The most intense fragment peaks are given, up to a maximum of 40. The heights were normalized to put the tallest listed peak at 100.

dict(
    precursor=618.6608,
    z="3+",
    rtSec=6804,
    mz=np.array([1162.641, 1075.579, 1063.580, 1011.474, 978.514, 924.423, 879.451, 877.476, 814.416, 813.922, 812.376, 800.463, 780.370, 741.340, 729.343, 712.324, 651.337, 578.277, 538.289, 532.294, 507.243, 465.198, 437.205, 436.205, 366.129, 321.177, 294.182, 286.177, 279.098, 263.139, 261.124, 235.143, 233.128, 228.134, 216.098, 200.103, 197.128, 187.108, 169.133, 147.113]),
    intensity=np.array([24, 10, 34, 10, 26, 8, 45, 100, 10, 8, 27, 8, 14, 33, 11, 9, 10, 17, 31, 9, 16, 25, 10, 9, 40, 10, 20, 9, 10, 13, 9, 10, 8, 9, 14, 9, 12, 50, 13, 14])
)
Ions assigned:
- 147.11: y1 +K
- 877.48: y8
- 1063.58: y9 +K(+58.01)
- 532.29: y9++
- 1162.64: y10 +V
- 813.92: y14++
- 228.13: b3 +AGV
- 286.18: internal ATL
- 366.13: internal SDY
- 465.20: internal VSDY
Candidate: AGVSDYVVK(+58.01)PFNSATLK, 40%
Measured neutral mass: 1852.961 Da

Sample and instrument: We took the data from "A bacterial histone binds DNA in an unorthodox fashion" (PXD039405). Experimental condition: organism: Bdellovibrio bacteriovorus; material: cells; extract: whole cell extract; method: Q Exactive, HCD, 120 min gradient. The digestion used trypsin. Fragmented by HCD.